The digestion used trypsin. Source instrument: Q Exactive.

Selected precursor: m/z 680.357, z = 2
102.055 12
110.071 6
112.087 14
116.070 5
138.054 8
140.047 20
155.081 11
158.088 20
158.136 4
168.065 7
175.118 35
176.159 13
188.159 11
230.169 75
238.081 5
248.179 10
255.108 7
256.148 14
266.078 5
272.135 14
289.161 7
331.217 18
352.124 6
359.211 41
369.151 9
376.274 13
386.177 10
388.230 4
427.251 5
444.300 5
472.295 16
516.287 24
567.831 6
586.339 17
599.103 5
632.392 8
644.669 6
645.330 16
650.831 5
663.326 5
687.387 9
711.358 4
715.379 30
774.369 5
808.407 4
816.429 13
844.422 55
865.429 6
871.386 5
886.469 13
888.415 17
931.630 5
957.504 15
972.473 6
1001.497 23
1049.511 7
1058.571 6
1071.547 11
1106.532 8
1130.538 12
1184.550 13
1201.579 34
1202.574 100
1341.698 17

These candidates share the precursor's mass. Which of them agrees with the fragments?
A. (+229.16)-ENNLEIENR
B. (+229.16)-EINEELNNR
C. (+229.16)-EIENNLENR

B, that is, (+229.16)-EINEELNNR.

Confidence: confident, 99%
Ion assignments:
- 102.055: immonium E
- 112.087: immonium R-NH3
- 175.118: y1
- 230.169: whole tag
- 272.135: y2-NH3
- 289.161: y2
- 331.217: a1
- 359.211: b1
- 386.177: y3-NH3
- 444.300: a2
- 472.295: b2
- 516.287: y4
- 586.339: b3
- 645.330: y5
- 687.387: a4
- 715.379: b4
- 774.369: y6
- 816.429: a5
- 844.422: b5
- 871.386: y7-NH3
- 888.415: y7
- 957.504: b6
- 1001.497: y8
- 1071.547: b7